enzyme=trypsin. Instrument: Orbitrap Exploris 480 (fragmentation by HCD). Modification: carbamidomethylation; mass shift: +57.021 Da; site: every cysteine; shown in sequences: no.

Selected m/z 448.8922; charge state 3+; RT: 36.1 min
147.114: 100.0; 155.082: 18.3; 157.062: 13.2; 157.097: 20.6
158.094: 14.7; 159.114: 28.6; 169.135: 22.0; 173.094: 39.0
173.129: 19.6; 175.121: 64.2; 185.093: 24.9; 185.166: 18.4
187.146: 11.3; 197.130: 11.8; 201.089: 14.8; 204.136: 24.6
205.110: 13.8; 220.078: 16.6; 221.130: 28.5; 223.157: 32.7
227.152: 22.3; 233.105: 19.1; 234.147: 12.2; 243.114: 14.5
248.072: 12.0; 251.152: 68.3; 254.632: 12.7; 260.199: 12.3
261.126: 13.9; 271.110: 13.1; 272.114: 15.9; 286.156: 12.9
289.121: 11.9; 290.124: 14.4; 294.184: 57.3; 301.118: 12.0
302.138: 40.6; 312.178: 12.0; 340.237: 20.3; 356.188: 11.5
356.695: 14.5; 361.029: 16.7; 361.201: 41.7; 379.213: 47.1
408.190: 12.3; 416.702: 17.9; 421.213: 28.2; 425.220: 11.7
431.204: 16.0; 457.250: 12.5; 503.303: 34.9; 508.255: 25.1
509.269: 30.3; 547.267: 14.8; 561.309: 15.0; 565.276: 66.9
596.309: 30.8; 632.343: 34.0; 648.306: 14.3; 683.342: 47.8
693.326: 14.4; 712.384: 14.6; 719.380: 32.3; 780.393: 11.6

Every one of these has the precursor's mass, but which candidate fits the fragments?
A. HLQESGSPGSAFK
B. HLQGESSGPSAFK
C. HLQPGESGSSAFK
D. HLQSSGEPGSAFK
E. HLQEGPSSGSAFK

Answer: E

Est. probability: 99%
Fragment ions:
  147.114 y1
  251.152 b2
  565.276 b5
  294.184 y2
  683.342 y7
  379.213 b3
  361.201 b3-H2O
  223.157 a2
  596.309 y6
  509.269 y5
  508.255 b4
  547.267 b5-H2O
  254.632 b4 2+
  780.393 y8